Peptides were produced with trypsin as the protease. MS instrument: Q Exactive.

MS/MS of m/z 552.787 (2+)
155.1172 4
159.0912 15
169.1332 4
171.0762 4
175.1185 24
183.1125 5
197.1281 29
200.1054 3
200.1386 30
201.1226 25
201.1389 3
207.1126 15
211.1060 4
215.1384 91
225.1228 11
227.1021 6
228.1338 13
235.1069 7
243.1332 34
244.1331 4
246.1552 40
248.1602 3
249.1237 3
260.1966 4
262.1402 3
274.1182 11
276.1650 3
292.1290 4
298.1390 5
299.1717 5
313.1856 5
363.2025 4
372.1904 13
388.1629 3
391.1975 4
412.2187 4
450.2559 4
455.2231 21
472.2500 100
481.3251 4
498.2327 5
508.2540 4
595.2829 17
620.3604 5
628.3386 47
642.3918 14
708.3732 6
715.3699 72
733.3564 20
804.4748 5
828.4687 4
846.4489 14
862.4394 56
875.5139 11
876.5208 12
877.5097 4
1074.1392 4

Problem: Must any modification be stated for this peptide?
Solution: Modifications to report: none.

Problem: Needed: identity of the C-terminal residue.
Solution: Arginine, symbol R.

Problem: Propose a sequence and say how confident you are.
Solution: ELFSGVPEAR
Certainty: 0.99

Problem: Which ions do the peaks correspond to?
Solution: 175.1185 y1+; 246.1552 y2+; 472.2500 y4+; 628.3386 y6+; 715.3699 y7+; 862.4394 y8+; 243.1332 b2+; 455.2231 y4-NH3+; 225.1228 b2-H2O+; 372.1904 b3-H2O+; 215.1384 a2+; 169.1332 internal-VP-CO; 197.1281 internal-VP; 207.1126 internal-FS-CO; 227.1021 internal-PE; 235.1069 internal-FS; 274.1182 internal-FSG-H2O; 292.1290 internal-FSG; 298.1390 internal-PEA; 391.1975 internal-FSGV

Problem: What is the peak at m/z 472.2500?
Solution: It is y4+ at m/z 472.2500: the last 4 residues (PEAR), charge 1+.

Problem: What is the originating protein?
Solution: UvrABC system protein A (uvrA, Q9HWG0), residues 713 to 722.

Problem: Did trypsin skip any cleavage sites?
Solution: No missed cleavages.